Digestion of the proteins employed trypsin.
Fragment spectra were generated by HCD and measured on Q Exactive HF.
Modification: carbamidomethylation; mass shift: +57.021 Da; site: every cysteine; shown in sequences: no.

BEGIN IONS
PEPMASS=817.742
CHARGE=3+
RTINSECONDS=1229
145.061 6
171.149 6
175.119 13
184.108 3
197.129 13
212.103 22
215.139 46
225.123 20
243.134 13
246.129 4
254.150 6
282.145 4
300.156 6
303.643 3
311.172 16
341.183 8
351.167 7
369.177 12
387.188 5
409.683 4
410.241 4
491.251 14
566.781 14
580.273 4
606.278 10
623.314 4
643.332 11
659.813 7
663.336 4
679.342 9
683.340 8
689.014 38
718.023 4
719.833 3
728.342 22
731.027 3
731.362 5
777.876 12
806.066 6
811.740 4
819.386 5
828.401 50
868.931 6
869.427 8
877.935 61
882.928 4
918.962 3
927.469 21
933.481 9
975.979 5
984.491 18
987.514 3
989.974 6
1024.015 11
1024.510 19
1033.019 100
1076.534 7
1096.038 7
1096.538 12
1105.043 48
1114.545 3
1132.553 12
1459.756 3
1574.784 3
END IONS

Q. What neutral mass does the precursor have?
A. 2450.204 Da, where the mass equals 3 times (m/z − 1.00728).

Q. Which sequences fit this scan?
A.
1. ELGSPNVVTVHADVSKPDDCRR 0.99

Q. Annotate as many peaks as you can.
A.
145.061	int(GS)
175.119	y_1
184.108	int(PN-28)
212.103	int(PN)
215.139	a_2
225.123	b_2-18
243.134	b_2
246.129	y_3(2+)
282.145	b_3-18
300.156	b_3
303.643	y_4(2+)
311.172	int(PNV)
341.183	int(KPD)
369.177	b_4-18
387.188	b_4
409.683	y_6(2+)
410.241	int(PNVV)
491.251	y_3
566.781	y_9(2+)
580.273	b_6-18
606.278	y_4
659.813	y_11(2+)
679.342	b_7-18
718.023	y_19(3+)
719.833	y_12-17(2+)
728.342	y_12(2+)
777.876	y_13(2+)
811.740	precursor-18(3+)
828.401	y_14(2+)
868.931	y_15-18(2+)
869.427	y_15-17(2+)
877.935	y_15(2+)
918.962	y_16-17(2+)
927.469	y_16(2+)
975.979	y_17-17(2+)
984.491	y_17(2+)
1024.015	y_18-18(2+)
1024.510	y_18-17(2+)
1033.019	y_18(2+)
1076.534	y_19(2+)
1096.038	y_20-18(2+)
1096.538	y_20-17(2+)
1105.043	y_20(2+)
1114.545	y_9-18
1132.553	y_9